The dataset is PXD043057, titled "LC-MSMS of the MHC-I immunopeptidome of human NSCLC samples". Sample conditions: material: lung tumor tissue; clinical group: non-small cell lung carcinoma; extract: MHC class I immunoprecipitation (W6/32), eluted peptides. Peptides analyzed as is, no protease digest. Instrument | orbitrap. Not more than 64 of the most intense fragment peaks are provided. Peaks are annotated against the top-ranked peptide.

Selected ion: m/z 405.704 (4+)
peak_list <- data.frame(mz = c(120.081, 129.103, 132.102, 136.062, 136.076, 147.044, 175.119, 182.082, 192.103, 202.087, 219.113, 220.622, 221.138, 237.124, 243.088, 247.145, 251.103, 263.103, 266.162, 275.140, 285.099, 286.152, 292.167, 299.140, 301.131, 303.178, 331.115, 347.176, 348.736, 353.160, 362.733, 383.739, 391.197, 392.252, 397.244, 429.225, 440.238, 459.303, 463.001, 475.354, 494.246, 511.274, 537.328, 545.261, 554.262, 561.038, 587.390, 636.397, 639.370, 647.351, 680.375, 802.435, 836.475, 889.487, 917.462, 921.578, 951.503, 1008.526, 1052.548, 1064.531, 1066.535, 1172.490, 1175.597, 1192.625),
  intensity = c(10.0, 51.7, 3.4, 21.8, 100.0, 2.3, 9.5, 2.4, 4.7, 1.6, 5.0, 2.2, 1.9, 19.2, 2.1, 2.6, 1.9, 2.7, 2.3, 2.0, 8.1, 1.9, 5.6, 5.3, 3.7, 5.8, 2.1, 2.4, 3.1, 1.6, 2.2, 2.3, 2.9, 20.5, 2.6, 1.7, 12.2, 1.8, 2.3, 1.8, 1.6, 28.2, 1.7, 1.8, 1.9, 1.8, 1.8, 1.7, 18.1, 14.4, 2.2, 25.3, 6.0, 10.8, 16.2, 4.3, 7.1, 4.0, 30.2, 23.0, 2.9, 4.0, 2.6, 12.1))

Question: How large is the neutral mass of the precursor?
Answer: 1618.787 Da, which is the difference m/z − 1.00728 multiplied by 4.

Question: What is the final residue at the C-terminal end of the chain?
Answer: Arginine (R).

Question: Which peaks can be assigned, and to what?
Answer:
| m/z | ion |
|---|---|
| 175.119 | y1 +R |
| 303.178 | y2 +Q |
| 440.238 | y3 +H |
| 220.622 | y3++ |
| 511.274 | y4 +A |
| 639.370 | y5 +K |
| 802.435 | y6 +Y |
| 917.462 | y7 +D |
| 1064.531 | y8 +F |
| 1192.625 | y9 +K |
| 286.152 | y2-NH3 |
| 494.246 | y4-NH3 |
| 1175.597 | y9-NH3 |
| 237.124 | a2 |
| 263.103 | internal FD |
| 292.167 | internal YK |
| 391.197 | internal KFD |
| 554.262 | internal YKFD |
| 120.081 | Imm-F |
| 136.076 | Imm-Y |

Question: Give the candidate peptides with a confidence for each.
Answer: TYYKFDYKAHQR
Confidence: very strong
Not ruled out: nothing close
Probably mixed in: YTDRALRASY [z=3] - y1 182.082, y6 680.375, y7 836.475, y8 951.503, y9 1052.548